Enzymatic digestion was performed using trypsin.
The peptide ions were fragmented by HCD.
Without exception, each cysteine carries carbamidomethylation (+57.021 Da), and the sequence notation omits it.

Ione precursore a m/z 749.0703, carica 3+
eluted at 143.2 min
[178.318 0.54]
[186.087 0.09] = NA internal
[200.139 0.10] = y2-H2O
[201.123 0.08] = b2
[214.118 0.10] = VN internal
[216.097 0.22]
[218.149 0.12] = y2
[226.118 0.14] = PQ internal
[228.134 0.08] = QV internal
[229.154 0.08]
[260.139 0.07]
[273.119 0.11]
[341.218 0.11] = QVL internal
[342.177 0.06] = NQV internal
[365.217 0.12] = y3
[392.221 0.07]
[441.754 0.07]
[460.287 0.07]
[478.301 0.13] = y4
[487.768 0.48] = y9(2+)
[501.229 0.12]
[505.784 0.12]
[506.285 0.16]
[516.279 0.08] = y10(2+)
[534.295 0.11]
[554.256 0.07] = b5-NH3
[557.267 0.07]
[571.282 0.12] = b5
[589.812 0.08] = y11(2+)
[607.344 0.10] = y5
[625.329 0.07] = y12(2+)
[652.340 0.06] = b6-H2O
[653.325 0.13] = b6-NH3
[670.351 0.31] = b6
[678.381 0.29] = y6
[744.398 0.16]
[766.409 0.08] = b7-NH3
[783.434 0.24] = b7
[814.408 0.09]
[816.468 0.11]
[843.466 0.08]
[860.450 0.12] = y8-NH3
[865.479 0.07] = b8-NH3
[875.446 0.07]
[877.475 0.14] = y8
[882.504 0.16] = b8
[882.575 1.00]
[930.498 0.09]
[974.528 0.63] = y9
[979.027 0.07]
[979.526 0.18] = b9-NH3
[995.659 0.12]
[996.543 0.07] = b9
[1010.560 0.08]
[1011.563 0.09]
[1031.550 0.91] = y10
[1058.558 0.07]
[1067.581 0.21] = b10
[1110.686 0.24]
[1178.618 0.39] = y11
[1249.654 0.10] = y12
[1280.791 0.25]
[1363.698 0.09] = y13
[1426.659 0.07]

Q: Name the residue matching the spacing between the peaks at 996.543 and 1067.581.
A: The distance between the peaks is 71.038, which fits the residue mass of alanine (A), 71.037.

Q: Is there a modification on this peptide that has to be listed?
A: Modifications to report: none.

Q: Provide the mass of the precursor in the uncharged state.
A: A neutral mass of 2244.189 Da follows from (m/z − 1.00728) × 3.

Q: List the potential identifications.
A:
- LSQNQVLVNAFGPQAAELFAK, 0.99
Likely also present: SQGLDIPVLILTAR/2 at m/z 748.45, with 216.097 is b2, 273.119 is b3, 460.287 is y4, 501.229 is b5, 882.575 is y8, 995.659 is y9, 1110.686 is y10, 1280.791 is y12